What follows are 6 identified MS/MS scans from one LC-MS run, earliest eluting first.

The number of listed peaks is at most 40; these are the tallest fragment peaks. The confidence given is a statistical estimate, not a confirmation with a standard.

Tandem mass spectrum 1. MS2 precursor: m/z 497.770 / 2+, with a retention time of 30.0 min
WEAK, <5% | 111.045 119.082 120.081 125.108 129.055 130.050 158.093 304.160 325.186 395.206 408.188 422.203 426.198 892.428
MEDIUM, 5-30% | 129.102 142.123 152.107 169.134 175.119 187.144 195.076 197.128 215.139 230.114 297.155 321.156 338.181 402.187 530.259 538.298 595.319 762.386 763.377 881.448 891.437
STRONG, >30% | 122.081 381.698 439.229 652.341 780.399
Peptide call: LTQGGVTYR, 0.99
Calculated mass: 993.5243 Da
Precursor neutral mass: 993.525 Da
Peak assignments: 175.12 -> y1 | 338.18 -> y2 | 439.23 -> y3 | 538.30 -> y4 | 595.32 -> y5 | 652.34 -> y6 | 780.40 -> y7 | 881.45 -> y8 | 215.14 -> b2 | 158.09 -> y1-NH3 | 321.16 -> y2-NH3 | 422.20 -> y3-NH3 | 762.39 -> y7-H2O | 763.38 -> y7-NH3 | 381.70 -> y7-H2O²⁺ | 197.13 -> b2-H2O | 325.19 -> b3-H2O | 187.14 -> a2 | 230.11 -> internal-TQ

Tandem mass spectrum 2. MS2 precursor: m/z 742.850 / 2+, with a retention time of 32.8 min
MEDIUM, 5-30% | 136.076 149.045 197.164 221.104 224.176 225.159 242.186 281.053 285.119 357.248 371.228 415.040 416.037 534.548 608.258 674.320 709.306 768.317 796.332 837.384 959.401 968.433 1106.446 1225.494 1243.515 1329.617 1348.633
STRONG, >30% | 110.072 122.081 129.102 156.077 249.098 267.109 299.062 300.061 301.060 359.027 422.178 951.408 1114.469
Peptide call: KLEYGGQTWHEH, 0.99
Calculated mass: 1483.6844 Da
Precursor neutral mass: 1483.685 Da
Peak assignments: 156.08 -> y1 | 285.12 -> y2 | 422.18 -> y3 | 608.26 -> y4 | 709.31 -> y5 | 951.41 -> y8 | 1114.47 -> y9 | 1243.52 -> y10 | 242.19 -> b2 | 371.23 -> b3 | 1329.62 -> b11 | 267.11 -> y2-H2O | 1225.49 -> y10-H2O | 224.18 -> b2-H2O | 225.16 -> b2-NH3 | 110.07 -> imm H | 136.08 -> imm Y

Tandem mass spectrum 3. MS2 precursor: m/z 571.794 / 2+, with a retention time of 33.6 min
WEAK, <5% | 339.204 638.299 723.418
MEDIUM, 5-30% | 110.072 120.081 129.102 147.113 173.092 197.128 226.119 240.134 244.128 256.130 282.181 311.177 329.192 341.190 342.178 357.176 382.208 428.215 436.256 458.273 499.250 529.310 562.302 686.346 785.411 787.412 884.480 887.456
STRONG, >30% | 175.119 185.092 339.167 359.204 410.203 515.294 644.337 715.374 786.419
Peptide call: (+42.01)-AAATAAEGVPSR, 0.99
Calculated mass: 1141.5728 Da
Precursor neutral mass: 1141.573 Da
Peak assignments: 175.12 -> y1 | 359.20 -> y3 | 458.27 -> y4 | 515.29 -> y5 | 644.34 -> y6 | 715.37 -> y7 | 786.42 -> y8 | 887.46 -> y9 | 185.09 -> b2 | 256.13 -> b3 | 357.18 -> b4 | 428.22 -> b5 | 499.25 -> b6 | 341.19 -> y3-H2O | 342.18 -> y3-NH3 | 339.17 -> b4-H2O | 410.20 -> b5-H2O | 173.09 -> internal-AT | 197.13 -> internal-VP | 226.12 -> internal-AAT-H2O | 244.13 -> internal-AAT

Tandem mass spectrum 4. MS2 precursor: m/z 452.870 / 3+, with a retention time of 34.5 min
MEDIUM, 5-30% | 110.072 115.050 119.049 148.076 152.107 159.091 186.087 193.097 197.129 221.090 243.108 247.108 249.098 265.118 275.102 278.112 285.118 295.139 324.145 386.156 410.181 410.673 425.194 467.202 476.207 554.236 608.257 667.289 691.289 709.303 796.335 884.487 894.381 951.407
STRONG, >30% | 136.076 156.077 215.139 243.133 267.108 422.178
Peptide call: LEYGGQTWHEH, 0.99
Calculated mass: 1355.5895 Da
Precursor neutral mass: 1355.588 Da
Peak assignments: 156.08 -> y1 | 285.12 -> y2 | 422.18 -> y3 | 608.26 -> y4 | 709.30 -> y5 | 894.38 -> y7 | 951.41 -> y8 | 476.21 -> y8²⁺ | 243.13 -> b2 | 267.11 -> y2-H2O | 691.29 -> y5-H2O | 410.18 -> y6-H2O²⁺ | 410.67 -> y6-NH3²⁺ | 467.20 -> y8-H2O²⁺ | 215.14 -> a2 | 115.05 -> internal-GG | 186.09 -> internal-GQ | 193.10 -> internal-YG-CO | 221.09 -> internal-YG | 243.11 -> internal-GGQ | 278.11 -> internal-YGG | 324.15 -> internal-WH | 425.19 -> internal-TWH | 554.24 -> internal-TWHE | 110.07 -> imm H | 136.08 -> imm Y | 159.09 -> imm W

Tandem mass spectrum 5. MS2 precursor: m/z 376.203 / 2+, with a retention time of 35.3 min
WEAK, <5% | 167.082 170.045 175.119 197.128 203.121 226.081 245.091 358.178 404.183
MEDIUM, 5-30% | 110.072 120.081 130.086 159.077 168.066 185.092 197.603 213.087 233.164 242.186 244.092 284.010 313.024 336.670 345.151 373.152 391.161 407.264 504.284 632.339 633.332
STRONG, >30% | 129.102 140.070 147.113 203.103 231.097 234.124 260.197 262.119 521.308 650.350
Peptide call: TENFLK, 0.99
Calculated mass: 750.3912 Da
Precursor neutral mass: 750.391 Da
Peak assignments: 147.11 -> y1 | 260.20 -> y2 | 407.26 -> y3 | 521.31 -> y4 | 650.35 -> y5 | 231.10 -> b2 | 129.10 -> y1-H2O | 130.09 -> y1-NH3 | 242.19 -> y2-H2O | 504.28 -> y4-NH3 | 632.34 -> y5-H2O | 213.09 -> b2-H2O | 203.10 -> a2 | 226.08 -> internal-EN-H2O | 234.12 -> internal-NF-CO | 244.09 -> internal-EN | 262.12 -> internal-NF | 373.15 -> internal-ENF-H2O | 391.16 -> internal-ENF | 120.08 -> imm F

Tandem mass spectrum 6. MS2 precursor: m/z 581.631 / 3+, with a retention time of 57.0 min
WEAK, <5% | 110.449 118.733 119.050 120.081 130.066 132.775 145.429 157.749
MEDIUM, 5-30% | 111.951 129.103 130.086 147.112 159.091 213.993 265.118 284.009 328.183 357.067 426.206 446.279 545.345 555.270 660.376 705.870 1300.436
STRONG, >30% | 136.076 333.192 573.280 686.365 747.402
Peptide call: DAQKFIYESDVLWK via the M+1 peak, 0.90
Calculated mass: 1740.8723 Da
Precursor neutral mass: 1741.871 Da (M+1 peak)
Peak assignments: 147.11 -> y1 | 333.19 -> y2 | 446.28 -> y3 | 545.35 -> y4 | 660.38 -> y5 | 747.40 -> y6 | 129.10 -> y1-H2O | 130.09 -> y1-NH3 | 705.87 -> y11-NH3²⁺ | 426.21 -> b4-NH3 | 120.08 -> imm F | 136.08 -> imm Y | 159.09 -> imm W

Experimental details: The sample originates from Homo sapiens. The fragmentation method was HCD.